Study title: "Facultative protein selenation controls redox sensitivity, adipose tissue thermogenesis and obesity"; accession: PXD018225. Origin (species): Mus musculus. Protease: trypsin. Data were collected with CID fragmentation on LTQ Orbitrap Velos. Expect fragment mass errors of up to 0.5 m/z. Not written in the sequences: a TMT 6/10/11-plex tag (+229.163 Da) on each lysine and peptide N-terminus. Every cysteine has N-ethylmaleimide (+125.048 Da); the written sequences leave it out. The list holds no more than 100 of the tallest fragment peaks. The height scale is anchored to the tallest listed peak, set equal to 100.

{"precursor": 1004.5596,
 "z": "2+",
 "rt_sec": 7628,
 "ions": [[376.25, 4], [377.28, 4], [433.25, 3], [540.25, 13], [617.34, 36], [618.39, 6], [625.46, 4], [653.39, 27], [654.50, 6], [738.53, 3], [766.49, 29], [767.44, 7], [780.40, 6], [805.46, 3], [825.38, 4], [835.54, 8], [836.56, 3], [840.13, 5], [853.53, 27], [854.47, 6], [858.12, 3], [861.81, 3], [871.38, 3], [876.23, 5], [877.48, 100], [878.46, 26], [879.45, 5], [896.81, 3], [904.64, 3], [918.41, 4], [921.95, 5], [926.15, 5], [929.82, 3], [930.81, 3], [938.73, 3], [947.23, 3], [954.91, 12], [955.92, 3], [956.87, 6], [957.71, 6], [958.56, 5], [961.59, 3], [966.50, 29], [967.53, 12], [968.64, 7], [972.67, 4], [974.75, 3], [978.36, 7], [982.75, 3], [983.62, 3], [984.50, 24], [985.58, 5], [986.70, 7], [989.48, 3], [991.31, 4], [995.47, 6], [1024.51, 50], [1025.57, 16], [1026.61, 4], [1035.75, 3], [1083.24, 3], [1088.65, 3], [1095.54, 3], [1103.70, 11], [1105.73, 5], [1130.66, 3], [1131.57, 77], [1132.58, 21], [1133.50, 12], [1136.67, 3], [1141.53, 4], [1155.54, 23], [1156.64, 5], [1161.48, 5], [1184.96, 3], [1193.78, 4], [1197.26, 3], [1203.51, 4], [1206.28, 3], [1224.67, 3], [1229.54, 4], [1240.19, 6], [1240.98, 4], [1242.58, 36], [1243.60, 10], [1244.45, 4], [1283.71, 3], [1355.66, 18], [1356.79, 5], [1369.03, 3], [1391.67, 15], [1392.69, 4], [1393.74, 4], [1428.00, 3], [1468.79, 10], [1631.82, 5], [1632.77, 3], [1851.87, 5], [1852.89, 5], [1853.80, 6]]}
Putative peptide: FYLLSMFPYPSGK
How sure: 99%
Other possibilities: none
Mods: only the fixed ones; Share of listed intensity explained: 73%; Cleavages seen: 11 of 12; From protein: Probable leucine--tRNA ligase, mitochondrial (Lars2, Q8VDC0); Organism: Mus musculus; Precursor neutral mass: 2007.105 Da; Order taken from the database: P10-S11
Annotation: 376.25 y1+, 433.25 y2+, 540.25 b2+, 617.34 y4+, 618.39 y4+ isotope, 625.46 a3+, 653.39 b3+, 654.50 b3+ isotope, 738.53 a4+, 766.49 b4+, 767.44 b4+ isotope, 780.40 y5+, 825.38 a5+, 835.54 b5-H2O+, 836.56 b5-H2O+ isotope, 853.53 b5+, 854.47 b5+ isotope, 877.48 y6+, 878.46 y6+ isotope, 966.50 b6-H2O+, 967.53 b6-H2O+ isotope, 984.50 b6+, 985.58 b6+ isotope, 995.47 prec-H2O++, 1024.51 y7+, 1025.57 y7+ isotope, 1131.57 b7+, 1132.58 b7+ isotope, 1155.54 y8+, 1156.64 y8+ isotope, 1224.67 y9-H2O+, 1242.58 y9+, 1243.60 y9+ isotope, 1355.66 y10+, 1356.79 y10+ isotope, 1391.67 b9+, 1392.69 b9+ isotope, 1468.79 y11+, 1631.82 y12+, 1632.77 b12+